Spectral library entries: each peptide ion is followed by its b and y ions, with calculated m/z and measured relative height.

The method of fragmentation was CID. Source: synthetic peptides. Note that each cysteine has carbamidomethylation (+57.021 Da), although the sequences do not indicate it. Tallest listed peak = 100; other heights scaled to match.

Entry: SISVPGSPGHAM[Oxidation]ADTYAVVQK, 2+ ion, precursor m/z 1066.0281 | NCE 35
1856.885   4 b19
1757.816   5 b18
1744.832   11 y17
1658.748   2 b17
1647.780   1 y16
1587.711   2 b16
1503.726   14 y14
1406.673   2 y13
1349.652   2 y12
1323.600   5 b14
1212.593   6 y11
1208.573   1 b13
1141.556   3 y10
1137.536   1 b12
1022.512   2 y20(2+)
994.520   3 y9
990.500   3 b11
965.970   12 y19(2+)
923.483   3 y8
922.454   9 y18(2+)
919.463   4 b10
872.920   100 y17(2+)
808.456   8 y7
795.883   2 y15(2+)
752.367   12 y14(2+)
707.409   1 y6
675.330   2 y12(2+)
628.330   2 b7
544.345   2 y5
473.308   2 y4
374.240   3 y3

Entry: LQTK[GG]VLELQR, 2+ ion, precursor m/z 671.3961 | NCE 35
1167.673   19 b9
1100.642   65 y8
1039.615   26 b8
999.595   27 y7
926.531   32 b7
797.488   51 b6
757.457   52 y6
684.404   17 b5
658.388   68 y5
614.854   28 y9(2+)
585.336   17 b4
584.340   8 b9(2+)
550.825   100 y8(2+)
545.304   80 y4
520.311   1 b8(2+)
500.301   4 y7(2+)
416.262   45 y3
399.248   5 b6(2+)
343.198   10 b3
303.178   32 y2
242.150   11 b2

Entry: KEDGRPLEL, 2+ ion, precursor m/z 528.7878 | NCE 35
928.473   59 y8
925.474   6 b8
799.431   44 y7
796.431   5 b7
684.404   40 y6
683.347   2 b6
627.382   2 y5
586.294   8 b5
471.281   48 y4
464.740   4 y8(2+)
463.241   100 b8(2+)
400.219   4 y7(2+)
398.719   12 b7(2+)
374.229   7 y3
373.172   17 b3
314.195   2 y5(2+)
293.651   4 b5(2+)
261.145   2 y2
258.145   4 b2
215.600   2 b4(2+)

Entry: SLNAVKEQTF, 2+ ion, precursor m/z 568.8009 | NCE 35
971.516   22 b9
936.479   33 y8
870.468   30 b8
822.436   19 y7
751.398   37 y6
742.409   7 b7
652.330   48 y5
525.285   48 y9(2+)
524.235   100 y4
486.261   48 b9(2+)
485.272   26 b5
468.743   41 y8(2+)
386.203   22 b4
315.166   7 b3
267.134   15 y2
201.123   7 b2

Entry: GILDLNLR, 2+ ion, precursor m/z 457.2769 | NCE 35
743.441   100 y6
739.435   3 b7
630.357   64 y5
626.351   3 b6
515.330   22 y4
512.308   14 b5
428.766   1 y7(2+)
402.246   21 y3
399.224   12 b4
372.224   60 y6(2+)
288.203   6 y2
284.197   21 b3
175.119   4 y1
171.113   26 b2

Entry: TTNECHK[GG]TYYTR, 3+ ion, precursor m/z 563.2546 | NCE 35
945.479   1 y6
793.854   9 y11(2+)
743.278   100 b6
703.341   7 y5
686.309   7 y9(2+)
625.267   3 b9(2+)
621.788   13 y8(2+)
602.293   8 y4
541.773   4 y7(2+)
493.211   3 b7(2+)
473.243   3 y6(2+)
446.188   2 b4
439.230   7 y3
203.103   4 b2
175.119   2 y1

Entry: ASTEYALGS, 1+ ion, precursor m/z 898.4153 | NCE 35
827.378   1 y8
793.373   72 b8
740.346   4 y7
736.351   100 b7
639.298   2 y6
623.267   30 b6
552.230   8 b5
510.256   5 y5
389.167   1 b4

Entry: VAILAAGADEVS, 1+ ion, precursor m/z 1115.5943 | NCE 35
1010.552   100 b11
945.489   2 y10
911.483   42 b10
832.405   4 y9
782.441   9 b9
719.321   4 y8
667.414   10 b8
648.284   5 y7
596.377   3 b7
539.355   4 b6
468.318   1 b5

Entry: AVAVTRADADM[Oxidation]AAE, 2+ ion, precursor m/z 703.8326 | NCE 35
1259.605   4 b13
1236.552   1 y12
1188.568   12 b12
1165.515   2 y11
1117.531   13 b11
1066.447   9 y10
970.495   9 b10
965.399   4 y9
855.468   23 b9
809.298   5 y8
784.431   12 b8
738.261   4 y7
669.404   7 b7
668.314   2 y13(2+)
630.306   100 b13(2+)
623.234   9 y6
618.780   5 y12(2+)
598.367   11 b6
594.788   60 b12(2+)
583.261   1 y11(2+)
559.269   12 b11(2+)
552.197   12 y5
442.266   1 b5
437.170   4 y4
341.218   2 b4
290.135   2 y3
219.098   2 y2

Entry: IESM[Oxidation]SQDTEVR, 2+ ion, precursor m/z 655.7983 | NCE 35
1197.505   3 y10
1136.478   9 b10
1068.463   76 y9
1037.409   8 b9
981.431   13 y8
908.367   4 b8
834.395   50 y7
807.319   8 b7
747.363   18 y6
692.292   4 b6
619.305   22 y5
599.256   10 y10(2+)
564.233   4 b5
534.735   100 y9(2+)
504.278   19 y4
491.219   4 y8(2+)
477.201   6 b4
403.230   11 y3
374.185   3 y6(2+)
330.166   5 b3
274.187   17 y2
243.134   15 b2

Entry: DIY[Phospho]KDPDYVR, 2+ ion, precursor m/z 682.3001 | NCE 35
1189.481   2 b9
1135.482   5 y8
1090.413   2 b8
927.350   12 b7
892.452   11 y7
812.323   1 b6
764.357   18 y6
715.270   48 b5
649.330   100 y5
624.787   19 y9(2+)
600.243   8 b4
568.245   47 y8(2+)
552.278   2 y4
472.148   11 b3
437.251   27 y3
274.187   2 y2
229.118   1 b2

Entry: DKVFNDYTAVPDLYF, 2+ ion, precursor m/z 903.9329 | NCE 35
1563.737   1 y13
1478.716   6 b13
1365.632   1 b12
1153.552   100 b10
1088.530   1 y9
1054.484   14 b9
983.447   4 b8
925.467   2 y8
882.399   3 b7
824.419   3 y7
821.393   17 b14(2+)
753.382   14 y6
739.862   4 b13(2+)
719.336   1 b6
654.313   77 y5
490.266   2 b4
329.150   2 y2

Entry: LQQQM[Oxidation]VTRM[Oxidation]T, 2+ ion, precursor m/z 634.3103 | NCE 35
1026.471   42 y8
1001.520   46 b8
898.412   21 y7
845.419   19 b7
770.354   21 y6
744.371   10 b6
645.302   6 b5
623.318   14 y5
577.768   15 y9(2+)
574.781   100 b9(2+)
524.250   39 y4
513.739   39 y8(2+)
501.263   24 b8(2+)
498.267   7 b4
423.202   26 y3
370.208   6 b3
267.101   10 y2
242.150   14 b2